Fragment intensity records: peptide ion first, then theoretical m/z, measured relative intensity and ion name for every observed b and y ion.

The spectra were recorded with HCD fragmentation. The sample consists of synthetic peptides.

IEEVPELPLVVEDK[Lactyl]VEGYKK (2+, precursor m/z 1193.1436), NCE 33
372.177 <100.0%> b3,
243.134 <100.0%> b2,
1575.863 <67.0%> y13,
1266.658 <32.9%> y10,
1915.042 <25.5%> y16,
1167.589 <22.6%> y9,
923.520 <22.5%> y7,
1365.726 <16.0%> y11,
495.293 <12.8%> y4,
471.245 <12.6%> b4,
1038.547 <11.9%> y8,
788.435 <11.3%> y13^2+,
624.335 <9.0%> y5,
1688.947 <8.8%> y14,
723.404 <8.7%> y6,
1478.810 <8.3%> y12,
683.367 <5.7%> y11^2+,
275.208 <5.5%> y2,
958.025 <5.0%> y16^2+,
810.424 <4.2%> b7,
147.113 <3.8%> y1,
438.271 <3.7%> y3,
1136.602 <3.5%> y19^2+,
568.298 <3.2%> b5,
844.977 <3.1%> y14^2+,
697.340 <2.7%> b6

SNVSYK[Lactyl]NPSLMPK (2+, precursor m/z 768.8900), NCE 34
202.082 <100.0%> b2,
244.166 <46.7%> y2,
1236.629 <41.1%> y10,
672.375 <37.2%> y6,
786.418 <26.6%> y7,
986.534 <23.4%> y8,
1149.597 <17.8%> y9,
375.206 <15.3%> y3,
301.151 <14.2%> b3,
147.113 <8.2%> y1,
488.290 <6.4%> y4,
388.183 <5.5%> b4,
433.206 <2.2%> b7^2+,
551.246 <1.8%> b5,
751.362 <1.6%> b6,
865.405 <1.6%> b7,
575.322 <1.4%> y5

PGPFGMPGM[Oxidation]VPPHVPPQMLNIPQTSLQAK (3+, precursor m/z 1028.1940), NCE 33
833.453 <100.0%> y15^2+,
872.484 <79.6%> y8,
1665.899 <33.5%> y15,
987.443 <31.9%> b10,
587.265 <25.8%> b6,
1417.676 <25.2%> b14,
985.568 <19.1%> y9,
218.150 <16.2%> y2,
1318.607 <15.6%> b13,
659.807 <14.9%> b13^2+,
155.081 <14.1%> b2,
346.208 <13.8%> y3,
147.113 <13.8%> y1,
1248.659 <12.0%> y23^2+,
456.224 <11.7%> b5,
1048.570 <11.6%> y19^2+,
888.374 <10.7%> b9,
459.293 <10.5%> y4,
935.944 <9.9%> b18^2+,
399.203 <7.4%> b4

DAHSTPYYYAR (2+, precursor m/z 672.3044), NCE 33
1020.479 <100.0%> y8,
832.399 <97.9%> y6,
324.130 <52.9%> b3,
933.446 <41.0%> y7,
175.119 <29.3%> y1,
579.272 <13.3%> y9^2+,
411.162 <12.6%> b4,
572.283 <5.8%> y4,
735.346 <5.2%> y5,
409.219 <4.6%> y3,
512.210 <4.4%> b5,
246.156 <3.4%> y2,
1157.537 <3.3%> y9

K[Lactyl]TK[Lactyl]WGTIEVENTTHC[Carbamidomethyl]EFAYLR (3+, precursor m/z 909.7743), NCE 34
502.287 <100.0%> b3,
175.119 <91.5%> y1,
302.171 <77.7%> b2,
288.203 <34.1%> y2,
451.266 <33.8%> y3,
669.372 <28.6%> y5,
798.414 <27.8%> y6,
846.436 <25.5%> b6,
522.303 <22.7%> y4,
1020.478 <21.3%> y17^2+,
1264.100 <15.0%> y20^2+,
745.388 <9.3%> b5

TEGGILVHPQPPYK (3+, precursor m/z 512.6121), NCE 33
504.282 <100.0%> y4,
729.393 <83.8%> y6,
653.369 <43.0%> y12^2+,
231.098 <40.4%> b2,
866.452 <34.2%> y7,
433.730 <24.3%> y7^2+,
965.520 <19.6%> y8,
147.113 <16.8%> y1,
539.806 <16.0%> y9^2+,
407.229 <12.4%> y3,
1078.604 <10.5%> y9,
717.891 <6.3%> y13^2+,
483.264 <6.2%> y8^2+,
632.340 <5.9%> y5,
365.200 <4.0%> y6^2+,
624.859 <3.9%> y11^2+,
310.176 <3.9%> y2,
288.119 <2.5%> b3,
458.225 <2.3%> b5,
596.348 <2.1%> y10^2+,
345.140 <2.0%> b4,
516.777 <1.0%> b10^2+

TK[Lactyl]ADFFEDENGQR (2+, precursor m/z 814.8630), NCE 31
1327.555 <100.0%> y11,
302.171 <97.0%> b2,
994.422 <58.3%> y8,
1256.518 <49.8%> y10,
1141.491 <43.2%> y9,
847.354 <42.3%> y7,
373.208 <40.5%> b3,
603.284 <34.5%> y5,
488.235 <26.3%> b4,
718.311 <22.1%> y6,
175.119 <21.9%> y1,
303.178 <15.6%> y2,
474.242 <13.8%> y4,
360.199 <7.9%> y3,
764.339 <4.7%> y12^2+,
635.304 <3.9%> b5,
1527.671 <3.0%> y12,
628.763 <2.2%> y10^2+,
782.372 <1.6%> b6,
911.415 <1.2%> b7,
424.181 <0.7%> y7^2+,
1026.442 <0.3%> b8

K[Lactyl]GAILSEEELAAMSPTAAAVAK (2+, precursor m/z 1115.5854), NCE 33
329.182 <100.0%> b3,
442.266 <32.8%> b4,
728.430 <31.2%> y8,
1088.577 <28.9%> y12,
1017.540 <28.6%> y11,
815.462 <28.5%> y9,
258.145 <20.0%> b2,
946.503 <19.0%> y10,
1675.821 <15.3%> y17,
1201.661 <13.0%> y13,
388.255 <12.3%> y4,
459.293 <10.0%> y5,
555.350 <9.0%> b5,
1459.746 <8.8%> y15,
1330.703 <8.6%> y14,
1029.510 <8.2%> b9,
218.150 <7.7%> y2,
1788.905 <6.6%> y18,
317.218 <6.5%> y3,
147.113 <5.3%> y1,
1588.789 <5.3%> y16,
530.330 <4.8%> y6,
1213.631 <3.4%> b11,
800.400 <3.1%> b15^2+,
900.467 <3.0%> b8,
1142.594 <2.8%> b10,
1284.668 <1.7%> b12,
642.382 <1.7%> b6,
771.425 <1.7%> b7,
631.377 <1.4%> y7,
642.838 <1.3%> b12^2+,
1901.989 <1.2%> y19,
1415.709 <1.1%> b13,
1502.741 <1.1%> b14,
1771.878 <1.0%> b17